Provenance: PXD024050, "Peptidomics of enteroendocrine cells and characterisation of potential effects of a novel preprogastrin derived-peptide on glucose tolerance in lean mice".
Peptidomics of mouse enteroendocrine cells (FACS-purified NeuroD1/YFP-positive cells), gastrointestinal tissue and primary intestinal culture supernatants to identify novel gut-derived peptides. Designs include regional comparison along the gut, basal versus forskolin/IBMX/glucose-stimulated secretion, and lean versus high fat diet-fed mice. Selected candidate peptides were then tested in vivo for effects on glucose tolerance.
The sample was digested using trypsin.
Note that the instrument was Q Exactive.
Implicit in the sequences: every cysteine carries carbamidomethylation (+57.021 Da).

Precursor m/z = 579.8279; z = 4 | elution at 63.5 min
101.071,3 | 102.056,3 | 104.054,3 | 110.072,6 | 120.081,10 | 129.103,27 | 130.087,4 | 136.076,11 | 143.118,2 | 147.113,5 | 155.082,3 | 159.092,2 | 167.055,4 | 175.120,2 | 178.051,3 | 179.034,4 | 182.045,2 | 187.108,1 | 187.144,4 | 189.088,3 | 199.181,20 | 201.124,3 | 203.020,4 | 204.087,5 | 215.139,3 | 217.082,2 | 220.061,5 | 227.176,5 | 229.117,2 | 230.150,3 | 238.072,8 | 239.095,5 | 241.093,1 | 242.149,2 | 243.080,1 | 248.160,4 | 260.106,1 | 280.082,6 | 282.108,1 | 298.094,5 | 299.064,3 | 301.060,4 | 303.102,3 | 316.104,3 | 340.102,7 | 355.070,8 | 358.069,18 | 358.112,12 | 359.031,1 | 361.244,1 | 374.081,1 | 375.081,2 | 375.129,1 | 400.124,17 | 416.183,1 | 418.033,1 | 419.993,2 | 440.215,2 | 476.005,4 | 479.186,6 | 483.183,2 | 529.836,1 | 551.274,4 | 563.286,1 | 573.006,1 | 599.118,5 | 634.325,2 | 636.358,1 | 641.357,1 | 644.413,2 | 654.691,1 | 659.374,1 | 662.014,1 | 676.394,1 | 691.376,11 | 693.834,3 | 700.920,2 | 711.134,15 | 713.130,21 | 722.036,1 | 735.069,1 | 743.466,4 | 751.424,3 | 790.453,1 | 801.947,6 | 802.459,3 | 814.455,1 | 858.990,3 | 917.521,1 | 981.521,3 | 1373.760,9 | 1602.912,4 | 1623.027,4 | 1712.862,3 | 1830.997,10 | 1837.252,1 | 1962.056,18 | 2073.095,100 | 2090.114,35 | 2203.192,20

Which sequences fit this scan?
LLQMDLTKAEDISRVLEITK
Certainty: 0.99

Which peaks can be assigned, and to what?
2073.095 (y18-NH3) | 2090.114 (y18) | 129.103 (y1-H2O) | 199.181 (a2) | 2203.192 (y19) | 1962.056 (y17) | 1830.997 (y16) | 1373.760 (y12) | 801.947 (y14++) | 147.113 (y1) | 227.176 (b2) | 187.144 (LT-CO internal) | 248.160 (y2) | 1602.912 (y14) | 130.087 (y1-NH3) | 102.056 (imm. E) | 101.071 (imm. Q) | 201.124 (IS internal) | 215.139 (LT internal) | 981.521 (y17++) | 230.150 (y2-H2O) | 751.424 (y13++) | 104.054 (imm. M) | 229.117 (DL internal) | 242.149 (LQ internal) | 361.244 (y3) | 260.106 (QM internal) | 735.069 (y19+++) | 529.836 (y9++) | 654.691 (y17+++)

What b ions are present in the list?
b2.